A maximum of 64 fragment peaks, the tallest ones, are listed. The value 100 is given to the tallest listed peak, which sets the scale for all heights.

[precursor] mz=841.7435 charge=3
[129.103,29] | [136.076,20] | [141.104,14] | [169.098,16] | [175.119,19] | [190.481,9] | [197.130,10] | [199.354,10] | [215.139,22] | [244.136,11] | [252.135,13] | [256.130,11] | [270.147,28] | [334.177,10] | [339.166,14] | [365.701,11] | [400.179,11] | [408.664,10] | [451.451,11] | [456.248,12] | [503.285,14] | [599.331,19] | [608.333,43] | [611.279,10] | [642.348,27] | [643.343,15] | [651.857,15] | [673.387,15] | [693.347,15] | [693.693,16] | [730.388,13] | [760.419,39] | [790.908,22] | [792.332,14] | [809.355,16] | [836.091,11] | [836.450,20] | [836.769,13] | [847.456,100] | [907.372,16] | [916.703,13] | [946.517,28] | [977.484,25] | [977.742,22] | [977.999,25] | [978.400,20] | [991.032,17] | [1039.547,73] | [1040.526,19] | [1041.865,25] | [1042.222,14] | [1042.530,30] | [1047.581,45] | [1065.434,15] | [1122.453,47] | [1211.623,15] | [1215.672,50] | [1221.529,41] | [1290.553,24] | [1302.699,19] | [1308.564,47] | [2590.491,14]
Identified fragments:
- 129.103: y1-H2O
- 136.076: immonium Y
- 141.104: int(PA-CO)
- 169.098: int(PA)
- 252.135: int(PAT-H2O)
- 256.130: int(SPA)
- 270.147: int(PAT)
- 456.248: int(VDQI)
- 503.285: y4
- 599.331: y12-H2O++
- 608.333: y12++
- 643.343: y13-NH3++
- 651.857: y13++
- 673.387: y6
- 760.419: y7
- 792.332: b7
- 847.456: y8
- 907.372: b8
- 946.517: y9
- 978.400: b9
- 1047.581: y10
- 1065.434: b10
- 1122.453: b11
- 1215.672: y12
- 1221.529: b12
- 1290.553: b13-H2O
- 1302.699: y13
- 1308.564: b13
Hits: {"MTSTHYADASGVSPATVSSAVDQIK": "99%"}
Theoretical neutral mass: 2522.1959 Da
Mass error: +5.1 ppm
Bond coverage: 13 of 24
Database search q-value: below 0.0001
Observed mass: 2522.209 Da

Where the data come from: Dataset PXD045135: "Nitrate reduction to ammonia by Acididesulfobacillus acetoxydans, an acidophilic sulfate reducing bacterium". The sample was prepared from Acididesulfobacillus acetoxydans. The sample: strain: DSM 29876; material: cells; medium: anoxic basal medium with glycerol and yeast extract; time: mid-exponential phase; treatment: nitrate as electron acceptor (20 mM nitrate). Digest: trypsin. Run on Orbitrap Exploris 480, fragmented with HCD.